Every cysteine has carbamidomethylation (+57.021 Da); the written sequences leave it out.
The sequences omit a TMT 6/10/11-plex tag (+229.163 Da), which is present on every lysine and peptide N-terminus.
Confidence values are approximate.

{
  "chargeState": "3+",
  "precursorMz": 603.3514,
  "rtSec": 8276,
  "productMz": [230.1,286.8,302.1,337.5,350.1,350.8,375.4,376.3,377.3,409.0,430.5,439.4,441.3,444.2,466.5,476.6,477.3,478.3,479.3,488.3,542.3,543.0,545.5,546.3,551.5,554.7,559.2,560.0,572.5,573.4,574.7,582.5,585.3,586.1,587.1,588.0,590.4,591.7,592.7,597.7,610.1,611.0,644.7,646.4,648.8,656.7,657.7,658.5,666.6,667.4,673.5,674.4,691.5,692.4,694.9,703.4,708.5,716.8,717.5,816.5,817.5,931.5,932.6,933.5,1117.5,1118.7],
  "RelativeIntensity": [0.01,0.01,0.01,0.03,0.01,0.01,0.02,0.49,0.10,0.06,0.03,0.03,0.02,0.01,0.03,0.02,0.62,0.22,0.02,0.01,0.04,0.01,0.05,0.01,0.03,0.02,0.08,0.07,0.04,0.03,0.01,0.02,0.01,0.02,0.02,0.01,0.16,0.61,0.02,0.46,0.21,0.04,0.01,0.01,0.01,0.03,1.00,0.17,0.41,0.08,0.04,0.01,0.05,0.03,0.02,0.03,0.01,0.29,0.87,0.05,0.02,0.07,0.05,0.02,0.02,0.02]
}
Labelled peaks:
y1 +K 376.3
y2 +T 477.3
y3 +L 590.4
y4 +T 691.5
y5^2 +W 439.4
b3 +AML 545.5
b5 +TA 717.5
b6 +V 816.5
b6^2 409.0
b7 +D 931.5
b7^2 466.5
b8^2 +W 559.2
b9^2 +T 610.1
b10^2 +L 666.6
b11^2 +T 716.8
y3-H2O 572.5
y4-H2O 673.5
b10-H2O^2 657.7
p-H2O^3 597.7
y1 13C 377.3
y2 13C 478.3
y4-H2O 13C 674.4
b6 13C 817.5
b7 13C 932.6
Putative peptide: AMLTAVDWTLTK
Reliability: 0.99
PTMs: only the fixed ones
Molecular formula: C77[13C]8H140N16[15N]2O22S
Matched intensity: 77%
Cleavages seen: 8 of 11
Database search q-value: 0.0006
Source protein: Endoplasmic reticulum transmembrane helix translocase (ATP13A1, Q9HD20)
Location: 593-604
Protein's organism: Homo sapiens
Order taken from the database: A1-L3, T4-A5

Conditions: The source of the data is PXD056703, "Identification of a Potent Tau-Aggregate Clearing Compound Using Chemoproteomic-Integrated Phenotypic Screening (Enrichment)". Sample: Homo sapiens. Chemoproteomic target identification for a tau-aggregate clearing compound: SH-SY5Y cells were treated with photoaffinity/alkyne probe compounds with or without excess competitor compound, and probe-labelled proteins were enriched and quantified by TMT multiplexing. The study aims to find the protein targets (e.g. ER thioredoxin-domain proteins) that mediate tau aggregate clearance. The peptides come from proteins digested with trypsin. Instrument and fragmentation method: Orbitrap Fusion Lumos, CID. The fragment scans are low resolution (about ±0.5 m/z).